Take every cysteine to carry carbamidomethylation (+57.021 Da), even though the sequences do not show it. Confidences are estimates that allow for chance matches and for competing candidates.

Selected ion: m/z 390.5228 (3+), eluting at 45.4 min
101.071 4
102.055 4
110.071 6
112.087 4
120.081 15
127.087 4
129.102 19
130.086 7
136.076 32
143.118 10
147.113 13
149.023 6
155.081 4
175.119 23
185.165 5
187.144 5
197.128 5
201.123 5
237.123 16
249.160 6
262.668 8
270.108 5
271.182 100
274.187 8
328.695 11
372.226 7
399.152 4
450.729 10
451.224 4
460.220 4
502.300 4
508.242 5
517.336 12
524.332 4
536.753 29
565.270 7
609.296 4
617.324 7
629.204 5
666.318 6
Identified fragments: 271.182 (y4 2+), 536.753 (y9 2+), 175.119 (y1), 328.695 (y5 2+), 450.729 (y7 2+), 262.668 (y4-NH3 2+), 508.242 (y8 2+), 270.108 (b3), 629.204 (b6), 112.087 (imm(R-NH3)), 524.332 (y4-NH3), 127.087 (a2), 102.055 (imm(E)), 155.081 (b2), 399.152 (b4)
Suggested sequence: PGDEDDPLRR
Estimated confidence: 99%
PTMs: none
Formula: C47H76N16O19
Calculated mass: 1168.5473 Da
Error: -0.6 ppm
Explained intensity: 50%
Backbone bonds with an ion: 7 of 9

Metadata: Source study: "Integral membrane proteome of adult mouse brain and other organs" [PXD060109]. The sample derives from Mus musculus. Enzyme used for proteolysis: trypsin.